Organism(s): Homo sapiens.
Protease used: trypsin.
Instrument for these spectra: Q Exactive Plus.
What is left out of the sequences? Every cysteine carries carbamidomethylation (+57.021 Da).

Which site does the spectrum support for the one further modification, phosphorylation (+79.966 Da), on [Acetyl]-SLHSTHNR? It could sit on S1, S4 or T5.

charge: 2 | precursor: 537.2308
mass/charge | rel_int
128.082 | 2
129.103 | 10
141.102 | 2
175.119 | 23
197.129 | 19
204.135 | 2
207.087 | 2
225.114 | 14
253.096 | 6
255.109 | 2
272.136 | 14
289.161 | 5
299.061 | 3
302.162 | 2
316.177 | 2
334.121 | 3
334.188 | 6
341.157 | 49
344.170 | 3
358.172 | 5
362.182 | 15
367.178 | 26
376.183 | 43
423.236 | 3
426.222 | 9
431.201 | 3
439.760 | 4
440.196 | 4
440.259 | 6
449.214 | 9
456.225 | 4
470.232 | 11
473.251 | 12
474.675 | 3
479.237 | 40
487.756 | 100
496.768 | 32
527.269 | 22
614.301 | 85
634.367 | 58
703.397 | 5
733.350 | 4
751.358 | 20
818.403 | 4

The modification is assigned to S1: [Acetyl]-S[Phospho]LHSTHNR. Modification at S1 explains y6^2 at 376.183, y5 at 614.301 and y6 at 751.358; modification at S4 does not. When tested against y6^2 at 376.183, y4 at 527.269 and y5 at 614.301, the placement at S1 holds and the placement at T5 does not.

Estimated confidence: 99%
Peak annotations: y1 at 175.119, b4-H3PO4^2 at 225.114, y2-NH3 at 272.136, y2 at 289.161, b3-H3PO4 at 362.182, y6-H2O^2 at 367.178, y6^2 at 376.183, y3 at 426.222, b4-H3PO4 at 449.214, y4 at 527.269, y5 at 614.301, y6-H2O at 733.350, y6 at 751.358